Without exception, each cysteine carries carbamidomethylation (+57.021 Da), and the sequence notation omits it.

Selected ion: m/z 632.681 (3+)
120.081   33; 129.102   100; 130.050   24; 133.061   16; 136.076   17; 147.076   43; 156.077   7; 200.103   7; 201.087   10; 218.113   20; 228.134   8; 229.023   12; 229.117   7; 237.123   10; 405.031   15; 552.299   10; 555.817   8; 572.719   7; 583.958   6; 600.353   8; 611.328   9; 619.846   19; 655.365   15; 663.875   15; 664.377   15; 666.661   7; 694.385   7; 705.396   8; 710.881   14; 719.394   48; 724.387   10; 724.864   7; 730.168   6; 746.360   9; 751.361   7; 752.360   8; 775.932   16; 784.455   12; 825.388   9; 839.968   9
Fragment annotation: 147.076 [y1 +Q], 218.113 [y2 +A], 555.817 [b9(2+)], 619.846 [b10(2+) +Q], 655.365 [b11(2+) +A], 719.394 [b12(2+) +Q], 775.932 [b13(2+) +L], 839.968 [b14(2+) +Q], 130.050 [y1-17], 200.103 [y2-18], 201.087 [y2-17], 611.328 [b10-17(2+)], 710.881 [b12-17(2+)]
Sequences that fit:
- KENQDIRLLQAQLQAQ	90%
PTMs: none
Chemical formula: C80H138N26O27
Calculated mass: 1895.0225 Da
Matched intensity: 39%
Cleavages seen: 7 of 15
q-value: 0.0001
From protein: Pre-B-cell leukemia transcription factor-interacting protein 1 (PBXIP1, Q96AQ6)
Protein's organism: Homo sapiens
Precursor neutral mass: 1895.021 Da
Order taken from the database: K1-L9

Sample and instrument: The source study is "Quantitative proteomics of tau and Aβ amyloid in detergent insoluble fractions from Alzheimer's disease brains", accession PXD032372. Sample from Homo sapiens. The protein sample was treated with Lys-N for digestion. Mass spectrometer Orbitrap Eclipse, fragmentation HCD.